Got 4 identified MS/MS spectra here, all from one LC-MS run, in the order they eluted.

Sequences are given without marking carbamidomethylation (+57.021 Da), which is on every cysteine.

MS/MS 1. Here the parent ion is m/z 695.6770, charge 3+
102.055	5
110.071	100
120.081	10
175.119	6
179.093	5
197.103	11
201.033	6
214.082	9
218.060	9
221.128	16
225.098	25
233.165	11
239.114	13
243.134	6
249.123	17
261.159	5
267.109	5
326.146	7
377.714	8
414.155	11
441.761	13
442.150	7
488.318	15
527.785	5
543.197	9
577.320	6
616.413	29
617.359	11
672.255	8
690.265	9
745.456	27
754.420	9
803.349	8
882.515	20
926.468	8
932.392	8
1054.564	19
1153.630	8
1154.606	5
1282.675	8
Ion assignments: 616.41 = y5, 745.46 = y6, 882.52 = y7, 441.76 = y7(2+), 1054.56 = y9, 527.79 = y9(2+), 1153.63 = y10, 577.32 = y10(2+), 1282.68 = y11, 218.06 = b2, 442.15 = b4, 543.20 = b5, 690.27 = b6, 803.35 = b7, 932.39 = b8, 672.26 = b6-H2O, 414.16 = a4, 197.10 = int(SH-CO), 221.13 = int(TF-CO), 225.10 = int(SH), 233.17 = int(FI-CO), 239.11 = int(HT), 243.13 = int(IE), 249.12 = int(TF), 261.16 = int(FI), 267.11 = int(HE), 326.15 = int(SHT), 102.06 = imm. E, 110.07 = imm. H, 120.08 = imm. F
Peptide: GCSHTFIEVGDHESLLRK
Match confidence: very strong
Runners-up: none
Molecular formula: C89H141N27O29S | Calculated monoisotopic mass: 2084.0109 Da | Matched intensity: 84% | Observed mass: 2084.009 Da

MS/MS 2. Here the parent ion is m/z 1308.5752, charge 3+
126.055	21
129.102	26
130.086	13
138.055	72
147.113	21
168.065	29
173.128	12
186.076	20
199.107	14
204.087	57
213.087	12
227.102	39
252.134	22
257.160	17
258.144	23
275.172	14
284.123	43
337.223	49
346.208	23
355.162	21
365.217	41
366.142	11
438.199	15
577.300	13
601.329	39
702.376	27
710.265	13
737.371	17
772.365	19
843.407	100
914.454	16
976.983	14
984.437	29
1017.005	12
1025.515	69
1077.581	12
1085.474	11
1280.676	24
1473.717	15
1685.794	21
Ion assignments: 147.11 = y1, 275.17 = y2, 346.21 = y3, 601.33 = y6, 702.38 = y7, 914.45 = y9, 1473.72 = y15, 737.37 = y15(2+), 1685.79 = y17, 843.41 = y17(2+), 976.98 = y20(2+), 1025.52 = y21(2+), 710.27 = b7, 129.10 = y1-H2O, 130.09 = y1-NH3, 257.16 = y2-H2O, 258.14 = y2-NH3, 1017.01 = y21-NH3(2+), 199.11 = int(TP), 213.09 = int(PD), 227.10 = int(EP), 252.13 = int(PPG), 284.12 = int(PEG), 355.16 = int(PEGA), 365.22 = int(PPGI), 577.30 = int(PPGIPD)
Peptide: [Gln->pyro-Glu]-QGEEPEGATESTGNQESCPPGIPDTGSASRPDTPGTAQK
Match confidence: strong
Runners-up: none
Molecular formula: C158H247N47O68S | Calculated monoisotopic mass: 3922.7035 Da | Matched intensity: 64% | Observed mass: 3922.704 Da

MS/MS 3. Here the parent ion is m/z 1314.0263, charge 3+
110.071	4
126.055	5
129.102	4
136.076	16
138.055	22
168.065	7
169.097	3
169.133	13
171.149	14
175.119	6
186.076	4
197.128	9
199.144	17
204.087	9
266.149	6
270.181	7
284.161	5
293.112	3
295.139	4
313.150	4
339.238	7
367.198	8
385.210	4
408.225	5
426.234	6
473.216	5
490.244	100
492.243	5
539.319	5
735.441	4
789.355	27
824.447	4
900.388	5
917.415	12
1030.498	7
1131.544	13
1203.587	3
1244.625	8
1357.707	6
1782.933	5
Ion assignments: 175.12 = y1, 490.24 = y4, 789.36 = y7, 917.42 = y8, 1030.50 = y9, 1131.54 = y10, 1244.63 = y11, 1357.71 = y12, 1782.93 = y17, 199.14 = b2, 270.18 = b3, 473.22 = y4-NH3, 900.39 = y8-NH3, 171.15 = a2, 169.10 = int(AP), 169.13 = int(PV-CO), 197.13 = int(PV), 266.15 = int(PVS-H2O), 284.16 = int(PVS), 293.11 = int(YE), 295.14 = int(QPS-H2O), 313.15 = int(QPS), 339.24 = int(PLK), 385.21 = int(PVST), 426.23 = int(IQPS), 539.32 = int(PAGSLL), 136.08 = imm. Y
Peptide: VVAPLKLDQESYETSIPVSTPAGSLLLTIQPSDPMSR
Match confidence: strong
Runners-up: none
Molecular formula: C174H287N43O58S | Calculated monoisotopic mass: 3939.0551 Da | Matched intensity: 79% | Observed mass: 3939.057 Da

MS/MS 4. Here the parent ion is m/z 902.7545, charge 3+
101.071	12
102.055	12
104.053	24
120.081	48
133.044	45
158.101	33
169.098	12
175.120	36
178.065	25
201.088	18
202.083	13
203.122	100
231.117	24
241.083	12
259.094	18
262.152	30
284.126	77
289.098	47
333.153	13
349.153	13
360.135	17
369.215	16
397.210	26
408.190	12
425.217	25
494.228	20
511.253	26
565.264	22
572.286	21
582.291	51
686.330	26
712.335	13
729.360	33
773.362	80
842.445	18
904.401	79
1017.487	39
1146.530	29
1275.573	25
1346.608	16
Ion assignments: 175.12 = y1, 262.15 = y2, 425.22 = y3, 572.29 = y4, 686.33 = y5, 773.36 = y6, 904.40 = y7, 1017.49 = y8, 1146.53 = y9, 1275.57 = y10, 1346.61 = y11, 231.12 = b2, 408.19 = y3-NH3, 203.12 = a2, 169.10 = int(PA), 201.09 = int(AE), 202.08 = int(SN), 241.08 = int(EE-H2O), 259.09 = int(EE), 284.13 = int(PAD), 289.10 = int(CQ), 349.15 = int(SNF), 360.14 = int(CQA), 397.21 = int(PADL), 511.25 = int(PADLN), 582.29 = int(PADLNA), 101.07 = imm. Q, 102.06 = imm. E, 104.05 = imm. M, 120.08 = imm. F, 133.04 = imm. C(cam)
Peptide: MVPADLNAFLCQAEELMSNFYSR
Match confidence: strong
Runners-up: none
Molecular formula: C118H180N30O37S3 | Calculated monoisotopic mass: 2705.2288 Da | Matched intensity: 84% | Observed mass: 2705.242 Da

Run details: Organism of origin: Mus musculus. The study maps site-specific N-glycoforms across six mouse tissues (kidney, liver, pancreas, spleen, stomach, testis) to compare glycan heterogeneity between tissues. It uses an MS1-based glycopeptide detection method (Glyco-RIDGE). Glycopeptides were desialylated and some were fractionated on reversed-phase (ODS) before LC-MS. Tissue proteins digested, glycopeptides enriched and desialylated (sialidase), optionally fractionated on ODS; analysed on monolithic column nanoLC with LTQ Orbitrap Velos, data-dependent HCD. The sample: material: kidney. Proteolysis: trypsin. For these measurements the instrument was LTQ Orbitrap Velos.